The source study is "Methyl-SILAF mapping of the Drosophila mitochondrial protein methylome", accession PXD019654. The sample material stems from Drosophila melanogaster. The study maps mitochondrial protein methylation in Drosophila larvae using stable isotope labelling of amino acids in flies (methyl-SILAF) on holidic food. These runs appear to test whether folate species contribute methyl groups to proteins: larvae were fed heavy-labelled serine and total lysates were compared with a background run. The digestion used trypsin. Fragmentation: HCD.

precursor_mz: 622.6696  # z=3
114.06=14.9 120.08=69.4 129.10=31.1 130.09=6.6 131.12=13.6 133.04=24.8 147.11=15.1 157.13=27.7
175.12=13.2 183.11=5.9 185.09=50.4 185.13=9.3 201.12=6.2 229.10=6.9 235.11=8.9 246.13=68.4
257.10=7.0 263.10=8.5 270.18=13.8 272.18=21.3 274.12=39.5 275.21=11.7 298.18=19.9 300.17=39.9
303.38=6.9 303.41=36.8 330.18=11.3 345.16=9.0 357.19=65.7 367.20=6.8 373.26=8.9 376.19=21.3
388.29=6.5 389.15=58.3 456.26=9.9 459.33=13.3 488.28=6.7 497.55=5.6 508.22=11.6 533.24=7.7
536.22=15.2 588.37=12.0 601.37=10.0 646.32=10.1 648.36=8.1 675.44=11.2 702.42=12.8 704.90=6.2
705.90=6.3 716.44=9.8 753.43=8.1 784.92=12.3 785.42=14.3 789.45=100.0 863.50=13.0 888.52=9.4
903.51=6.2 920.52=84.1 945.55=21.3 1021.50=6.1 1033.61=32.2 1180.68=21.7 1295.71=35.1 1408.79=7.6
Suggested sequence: (+42.01)-AALC(+57.02)LDFLGFQEALKK - 99%
Explained intensity: 49%; Bonds covered: 15 of 15; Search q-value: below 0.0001; Measured neutral mass: 1864.987 Da; Order not shown by the fragments: none
Ions assigned: 114.06 = b1, 120.08 = imm. F, 129.10 = y1-H2O, 130.09 = y1-NH3, 133.04 = imm. C(cam), 147.11 = y1, 185.09 = b2, 270.18 = a3, 275.21 = y2, 298.18 = b3, 345.16 = ALC(+57.02) internal, 376.19 = LDF internal, 388.29 = y3, 389.15 = C(+57.02)LD internal, 459.33 = y4, 536.22 = C(+57.02)LDF internal, 588.37 = y5, 648.36 = y11++, 704.90 = y12++, 716.44 = y6, 784.92 = y13++, 785.42 = y13++ M+1, 863.50 = y7, 920.52 = y8, 1033.61 = y9, 1180.68 = y10, 1295.71 = y11, 1408.79 = y12